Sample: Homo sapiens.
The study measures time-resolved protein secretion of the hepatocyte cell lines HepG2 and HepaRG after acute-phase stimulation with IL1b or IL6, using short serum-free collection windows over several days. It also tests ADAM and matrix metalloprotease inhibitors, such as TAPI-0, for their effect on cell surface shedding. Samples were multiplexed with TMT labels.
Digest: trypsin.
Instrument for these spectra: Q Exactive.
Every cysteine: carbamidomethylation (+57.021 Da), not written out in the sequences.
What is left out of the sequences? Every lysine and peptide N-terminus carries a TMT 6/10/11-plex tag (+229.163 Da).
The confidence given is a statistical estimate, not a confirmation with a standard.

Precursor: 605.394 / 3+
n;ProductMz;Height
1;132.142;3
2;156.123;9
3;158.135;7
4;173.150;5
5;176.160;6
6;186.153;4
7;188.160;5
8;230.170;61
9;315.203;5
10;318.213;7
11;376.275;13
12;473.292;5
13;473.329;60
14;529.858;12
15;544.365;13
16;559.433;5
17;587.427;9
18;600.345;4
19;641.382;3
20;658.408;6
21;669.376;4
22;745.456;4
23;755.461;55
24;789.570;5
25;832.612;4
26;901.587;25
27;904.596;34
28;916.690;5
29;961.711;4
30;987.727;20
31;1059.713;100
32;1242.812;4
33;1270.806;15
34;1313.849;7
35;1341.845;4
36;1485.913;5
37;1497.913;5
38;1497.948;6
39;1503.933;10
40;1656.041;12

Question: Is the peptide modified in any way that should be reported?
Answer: No, none.

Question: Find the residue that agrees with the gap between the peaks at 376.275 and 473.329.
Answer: Gap 97.054: proline (P), residue mass 97.053.

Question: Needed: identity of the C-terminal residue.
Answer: K (lysine).

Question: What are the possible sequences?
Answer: KKDPNAPK (99%)

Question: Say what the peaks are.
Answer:
ion	m/z
b3	1059.713
cleaved tag	230.170
y2	473.329
y5	755.461
b5	1270.806
y3	544.365
y1	376.275
b1	587.427
a6	1313.849
y4	658.408
a2	916.690
int. KD	473.292
a1	559.433
b6	1341.845
a5	1242.812
y4-NH3	641.382